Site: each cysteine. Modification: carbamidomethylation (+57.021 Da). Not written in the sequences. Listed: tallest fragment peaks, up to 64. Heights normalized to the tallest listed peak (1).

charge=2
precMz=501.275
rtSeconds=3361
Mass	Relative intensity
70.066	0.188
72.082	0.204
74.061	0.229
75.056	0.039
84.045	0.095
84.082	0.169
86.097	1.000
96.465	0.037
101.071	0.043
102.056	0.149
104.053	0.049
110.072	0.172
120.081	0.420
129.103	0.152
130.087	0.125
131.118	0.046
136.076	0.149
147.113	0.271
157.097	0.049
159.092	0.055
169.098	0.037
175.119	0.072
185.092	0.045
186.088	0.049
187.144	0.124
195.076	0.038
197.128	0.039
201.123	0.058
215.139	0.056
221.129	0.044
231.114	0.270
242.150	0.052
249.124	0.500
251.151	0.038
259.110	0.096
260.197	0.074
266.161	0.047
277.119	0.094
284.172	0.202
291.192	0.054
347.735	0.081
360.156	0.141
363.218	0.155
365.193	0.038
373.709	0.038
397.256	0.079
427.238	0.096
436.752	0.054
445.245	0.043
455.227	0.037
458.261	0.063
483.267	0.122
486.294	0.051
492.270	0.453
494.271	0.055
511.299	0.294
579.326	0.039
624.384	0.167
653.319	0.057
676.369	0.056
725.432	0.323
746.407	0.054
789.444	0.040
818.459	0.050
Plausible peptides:
- EFTINLHK, 0.99
Elemental formula: C46H72N12O13 | Order not shown by the fragments: none
Peak identities: [(74.06, "immonium T"), (84.05, "immonium E-H2O"), (84.08, "immonium K-NH3"), (86.10, "immonium L/I"), (102.06, "a1"), (110.07, "immonium H"), (120.08, "immonium F"), (129.10, "y1-H2O"), (130.09, "y1-NH3"), (147.11, "y1"), (187.14, "int TI-CO"), (197.13, "int TI-H2O"), (215.14, "int TI"), (249.12, "a2"), (251.15, "int LH"), (259.11, "b2-H2O"), (266.16, "y2-H2O"), (277.12, "b2"), (284.17, "y2"), (360.16, "b3-H2O"), (363.22, "y6++"), (365.19, "int NLH"), (397.26, "y3"), (436.75, "y7++"), (492.27, "precursor-H2O++"), (494.27, "y4-NH3"), (511.30, "y4"), (624.38, "y5"), (725.43, "y6")]

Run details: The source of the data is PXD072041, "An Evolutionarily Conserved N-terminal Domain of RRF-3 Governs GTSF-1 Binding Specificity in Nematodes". Organisms in this study: Caenorhabditis briggsae and Pristionchus pacificus. Conditions of this sample: material: whole animals (gravid adults); genotype: wild type; treatment: IgG control (rabbit IgG); time: adult; extract: immunoprecipitation. Enzyme: trypsin. The instrument was Q Exactive Plus, and the fragmentation method was HCD.